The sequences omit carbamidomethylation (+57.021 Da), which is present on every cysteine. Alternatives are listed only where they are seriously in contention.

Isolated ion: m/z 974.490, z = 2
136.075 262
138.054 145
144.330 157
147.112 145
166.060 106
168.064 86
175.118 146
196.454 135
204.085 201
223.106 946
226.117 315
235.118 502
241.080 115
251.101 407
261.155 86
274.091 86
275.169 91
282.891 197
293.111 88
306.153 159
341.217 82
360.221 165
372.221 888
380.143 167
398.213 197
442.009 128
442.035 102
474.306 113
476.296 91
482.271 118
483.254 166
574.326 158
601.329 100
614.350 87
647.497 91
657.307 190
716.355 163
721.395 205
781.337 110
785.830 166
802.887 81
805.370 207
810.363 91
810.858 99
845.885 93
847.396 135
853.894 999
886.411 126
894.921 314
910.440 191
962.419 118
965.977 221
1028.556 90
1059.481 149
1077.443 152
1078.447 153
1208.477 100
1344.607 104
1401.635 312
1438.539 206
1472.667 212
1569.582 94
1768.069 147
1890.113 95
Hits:
1) KLPHAGGEVSLSDMQHNK [0.99]
Modified residues: none
Chemical formula: C82H134N26O27S
Calculated mass: 1946.9632 Da
Explained intensity: 26%
Bonds covered: 11 of 17
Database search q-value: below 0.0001
From protein: Cystatin-B (LOC115570104, A0A671WCN9)
Position in protein: 74-91
Organism: Sparus aurata
Observed mass: 1946.965 Da
Order taken from the database: G7-V9, S10-D13, M14-Q15
Peak assignments:
136.075 262 n/a
138.054 145 n/a
144.330 157 n/a
147.112 145 y1
166.060 106 n/a
168.064 86 n/a
175.118 146 n/a
196.454 135 n/a
204.085 201 n/a
223.106 946 n/a
226.117 315 n/a
235.118 502 n/a
241.080 115 n/a
251.101 407 n/a
261.155 86 y2
274.091 86 n/a
275.169 91 n/a
282.891 197 n/a
293.111 88 n/a
306.153 159 internal-PHA
341.217 82 n/a
360.221 165 n/a
372.221 888 n/a
380.143 167 n/a
398.213 197 y3
442.009 128 n/a
442.035 102 n/a
474.306 113 n/a
476.296 91 b4
482.271 118 n/a
483.254 166 n/a
574.326 158 n/a
601.329 100 n/a
614.350 87 n/a
647.497 91 n/a
657.307 190 y5
716.355 163 n/a
721.395 205 n/a
781.337 110 n/a
785.830 166 n/a
802.887 81 n/a
805.370 207 y15 2+
810.363 91 n/a
810.858 99 n/a
845.885 93 n/a
847.396 135 n/a
853.894 999 y16 2+
886.411 126 n/a
894.921 314 n/a
910.440 191 y17 2+
962.419 118 n/a
965.977 221 parent-NH3 2+
1028.556 90 n/a
1059.481 149 y9
1077.443 152 n/a
1078.447 153 n/a
1208.477 100 n/a
1344.607 104 y12
1401.635 312 y13
1438.539 206 n/a
1472.667 212 y14
1569.582 94 n/a
1768.069 147 n/a
1890.113 95 n/a
Another precursor seems to contribute: SYEEDDMDDMDTQPQK [z=2] - 251.101 b2; 275.169 y2; 372.221 y3; 380.143 b3; 601.329 y5; 716.355 y6; 847.396 y7; 962.419 y8; 1077.443 y9; 1438.539 y12

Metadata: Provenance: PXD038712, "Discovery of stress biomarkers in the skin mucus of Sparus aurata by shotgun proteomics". Biological source: Sparus aurata. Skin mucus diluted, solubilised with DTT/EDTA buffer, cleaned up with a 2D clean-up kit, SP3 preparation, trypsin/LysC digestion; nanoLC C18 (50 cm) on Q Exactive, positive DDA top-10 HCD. Proteins were subjected to digestion with trypsin. These spectra were measured on Q Exactive.